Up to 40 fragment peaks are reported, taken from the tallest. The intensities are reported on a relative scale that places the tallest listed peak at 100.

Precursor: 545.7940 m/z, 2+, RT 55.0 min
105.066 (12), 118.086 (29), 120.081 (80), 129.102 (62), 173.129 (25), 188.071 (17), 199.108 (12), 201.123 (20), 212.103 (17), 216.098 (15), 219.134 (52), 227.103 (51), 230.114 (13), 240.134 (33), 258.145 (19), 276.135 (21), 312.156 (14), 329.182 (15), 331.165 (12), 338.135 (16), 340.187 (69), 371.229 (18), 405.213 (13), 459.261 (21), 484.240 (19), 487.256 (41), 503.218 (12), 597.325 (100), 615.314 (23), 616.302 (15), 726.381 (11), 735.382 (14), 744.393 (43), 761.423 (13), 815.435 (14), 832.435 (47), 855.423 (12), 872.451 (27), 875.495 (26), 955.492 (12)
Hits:
* KEPELFQTV (0.99)
Mods: none; Elemental formula: C50H79N11O16; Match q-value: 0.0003; Protein's organism: Homo sapiens; Measured neutral mass: 1089.573 Da; Order not fixed by the main ion series: K1-E2, P3-E4
Labelled peaks:
597.325	b5
120.081	immonium F
340.187	int. PEL
219.134	y2
227.103	int. EP
744.393	b6
487.256	b8^2
240.134	b2-H2O
118.086	y1
872.451	b7
615.314	int. PELFQ
276.135	int. FQ
201.123	y2-H2O
484.240	b4
258.145	b2
212.103	int. QT-H2O
329.182	y3-H2O
815.435	y7-H2O
230.114	int. QT
955.492	b8-H2O
199.108	int. EP-CO
855.423	b7-NH3
726.381	b6-H2O

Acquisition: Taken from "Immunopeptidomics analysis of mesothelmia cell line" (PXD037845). The biological source of the sample is Homo sapiens. There was no protease digestion in this experiment. Instrument used: Orbitrap Fusion.